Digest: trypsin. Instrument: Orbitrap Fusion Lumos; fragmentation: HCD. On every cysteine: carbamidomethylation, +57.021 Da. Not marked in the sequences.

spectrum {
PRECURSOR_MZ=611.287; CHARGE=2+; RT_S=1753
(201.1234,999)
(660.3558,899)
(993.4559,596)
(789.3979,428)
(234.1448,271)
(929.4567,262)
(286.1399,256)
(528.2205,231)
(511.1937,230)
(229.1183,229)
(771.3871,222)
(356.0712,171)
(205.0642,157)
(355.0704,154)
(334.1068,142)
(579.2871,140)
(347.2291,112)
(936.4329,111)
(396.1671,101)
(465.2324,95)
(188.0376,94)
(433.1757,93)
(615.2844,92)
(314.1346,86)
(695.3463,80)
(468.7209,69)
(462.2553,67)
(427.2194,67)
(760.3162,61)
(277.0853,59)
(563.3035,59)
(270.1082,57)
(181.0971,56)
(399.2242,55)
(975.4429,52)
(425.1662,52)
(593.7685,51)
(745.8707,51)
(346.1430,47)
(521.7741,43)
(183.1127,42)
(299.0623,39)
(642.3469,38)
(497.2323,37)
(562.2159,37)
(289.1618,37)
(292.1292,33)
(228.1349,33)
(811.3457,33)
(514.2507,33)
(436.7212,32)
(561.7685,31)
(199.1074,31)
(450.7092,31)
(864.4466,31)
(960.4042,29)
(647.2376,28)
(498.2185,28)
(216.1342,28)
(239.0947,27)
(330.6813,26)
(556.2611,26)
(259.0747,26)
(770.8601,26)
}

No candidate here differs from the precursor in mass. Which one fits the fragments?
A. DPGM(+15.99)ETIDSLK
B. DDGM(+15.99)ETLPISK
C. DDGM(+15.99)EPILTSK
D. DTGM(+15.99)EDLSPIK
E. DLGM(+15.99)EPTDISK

The answer is DLGM(+15.99)EPTDISK, option E. The b and y ions that match come to 5 for A, 2 for B, 1 for C, 0 for D and 16 for E.

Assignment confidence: very strong
Annotated peaks:
mz,ion
181.0971,int. PT-H2O
199.1074,int. PT
201.1234,a2
205.0642,int. GM(+15.99)
216.1342,y2-H2O
229.1183,b2
234.1448,y2
259.0747,int. M(+15.99)E-H2O
277.0853,int. M(+15.99)E
286.1399,b3
314.1346,int. PTD
330.6813,y6²⁺
334.1068,int. GM(+15.99)E
347.2291,y3
427.2194,int. PTDI
433.1757,b4
436.7212,y8-CH4SO²⁺
462.2553,y4
465.2324,y9-CH4SO²⁺
468.7209,y8²⁺
497.2323,y9²⁺
498.2185,b5-CH4SO
514.2507,int. PTDIS
562.2159,b5
563.3035,y5
579.2871,p-CH4SO²⁺
642.3469,y6-H2O
660.3558,y6
760.3162,b7
771.3871,y7-H2O
789.3979,y7
811.3457,b8-CH4SO
929.4567,y9-CH4SO
936.4329,y8
975.4429,y9-H2O
993.4559,y9